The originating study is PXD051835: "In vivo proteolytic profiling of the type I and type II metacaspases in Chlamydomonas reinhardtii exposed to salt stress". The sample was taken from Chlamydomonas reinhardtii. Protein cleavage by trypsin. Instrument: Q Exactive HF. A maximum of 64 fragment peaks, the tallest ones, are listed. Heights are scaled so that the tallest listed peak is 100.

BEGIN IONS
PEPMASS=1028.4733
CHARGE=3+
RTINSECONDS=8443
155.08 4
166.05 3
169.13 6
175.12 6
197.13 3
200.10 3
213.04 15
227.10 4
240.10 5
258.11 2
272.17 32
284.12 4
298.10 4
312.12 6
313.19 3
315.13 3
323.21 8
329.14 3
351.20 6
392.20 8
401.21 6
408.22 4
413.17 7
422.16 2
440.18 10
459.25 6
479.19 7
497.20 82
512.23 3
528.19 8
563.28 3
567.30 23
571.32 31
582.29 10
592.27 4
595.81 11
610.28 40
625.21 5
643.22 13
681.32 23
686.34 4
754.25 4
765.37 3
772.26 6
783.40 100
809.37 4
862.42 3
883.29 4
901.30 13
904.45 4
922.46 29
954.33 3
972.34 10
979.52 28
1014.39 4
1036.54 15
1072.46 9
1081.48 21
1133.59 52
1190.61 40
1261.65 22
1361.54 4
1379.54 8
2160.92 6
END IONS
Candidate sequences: {"(-17.03)-QAEQGLAQLPEGEDDEEAGPGPVPDGLEPR": "very strong"}
Mods: cyclisation to pyroglutamate on the N-terminus; Calculated mass: 3082.4003 Da; Precursor error: -0.7 ppm; Bond coverage: 18 of 29; Source protein: Bystin (CHLRE_01g063267v5, A0A2K3E8G9); Order taken from the database: Q1-E3, P10-E17, P22-V23, G26-L27
Annotated peaks:
y1: 175.12
y2: 272.17
y3: 401.21
y5: 571.32
y6: 686.34
y7: 783.40
y7(2+): 392.20
y9: 979.52
y10: 1036.54
y11: 1133.59
y11(2+): 567.30
y12: 1190.61
y12(2+): 595.81
y13: 1261.65
y21(2+): 1081.48
b3: 312.12
b4: 440.18
b5: 497.20
b6: 610.28
b7: 681.32
b8: 809.37
b9: 922.46
b2-NH3: 166.05
b4-H2O: 422.16
b5-H2O: 479.19
b6-H2O: 592.27
b9-H2O: 904.45
a2: 155.08
a3: 284.12
a6: 582.29
PV-CO internal: 169.13
PV internal: 197.13
AQ internal: 200.10
PE internal: 227.10
EQ-H2O internal: 240.10
EQ internal: 258.11
LAQ internal: 313.19
EQG internal: 315.13
AEQ internal: 329.14
PGPV internal: 351.20
PEGE internal: 413.17
PEGED internal: 528.19
PGPVPD internal: 563.28
PEGEDD internal: 643.22